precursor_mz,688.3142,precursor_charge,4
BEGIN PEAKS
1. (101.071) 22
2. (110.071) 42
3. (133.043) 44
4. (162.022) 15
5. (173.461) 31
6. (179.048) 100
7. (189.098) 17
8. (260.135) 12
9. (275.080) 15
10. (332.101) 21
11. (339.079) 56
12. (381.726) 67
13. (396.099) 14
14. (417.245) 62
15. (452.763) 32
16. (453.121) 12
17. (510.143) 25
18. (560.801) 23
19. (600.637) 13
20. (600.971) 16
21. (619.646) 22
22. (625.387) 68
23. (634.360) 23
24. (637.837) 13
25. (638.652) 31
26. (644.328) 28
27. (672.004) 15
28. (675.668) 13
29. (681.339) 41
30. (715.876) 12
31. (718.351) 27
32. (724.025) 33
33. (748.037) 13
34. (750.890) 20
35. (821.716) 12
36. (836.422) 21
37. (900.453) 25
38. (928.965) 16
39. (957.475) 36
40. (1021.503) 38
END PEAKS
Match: (tmt)-IGPQHAATN(deam)ATHAGNQGGQQAGGGC(cam)C(cam) (high, 95%)
Elemental formula: C106[13C]4H173N38[15N]O40S2
Calculated monoisotopic mass: 2749.2248 Da
Explained intensity: 81%
Bond coverage: 17 of 25
Protein match: Ras-related protein Rab-2A (RAB2A, P61019)
Protein positions: 187-212
Species: Homo sapiens
Order not fixed by the main ion series: I1-Q4, T8-N9, A10-A13, G14-N15
Fragment assignments:
ion	m/z
y1	179.048
b4	625.387
b5 2+	381.726
b6 2+	417.245
y2	339.079
C(cam) immonium	133.043
H immonium	110.071
b19 3+	681.339
b19 2+	1021.503
b18 2+	957.475
b20 3+	724.025
b7 2+	452.763
b18 3+	638.652
b16 2+	900.453
y5	510.143
b9 2+	560.801
Q immonium	101.071
b17 3+	619.646
int. GGGC(cam)	332.101
b15 2+	836.422
b13 2+	750.890
b17 2+	928.965
b16 3+ M+1	600.971
int. GGC(cam)	275.080
y3	396.099
b11-H2O 2+	637.837
b16 3+	600.637
y4	453.121

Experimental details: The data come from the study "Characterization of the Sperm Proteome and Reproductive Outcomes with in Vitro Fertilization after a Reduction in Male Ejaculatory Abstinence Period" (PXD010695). The material is from Homo sapiens. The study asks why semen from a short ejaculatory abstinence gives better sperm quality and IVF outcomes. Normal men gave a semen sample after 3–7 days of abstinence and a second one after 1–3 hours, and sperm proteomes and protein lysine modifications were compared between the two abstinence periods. Recorded for this sample: material: sperm from semen; clinical group: normal. Protease for the digest: trypsin. The instrument was Orbitrap Fusion, and the fragmentation method was HCD.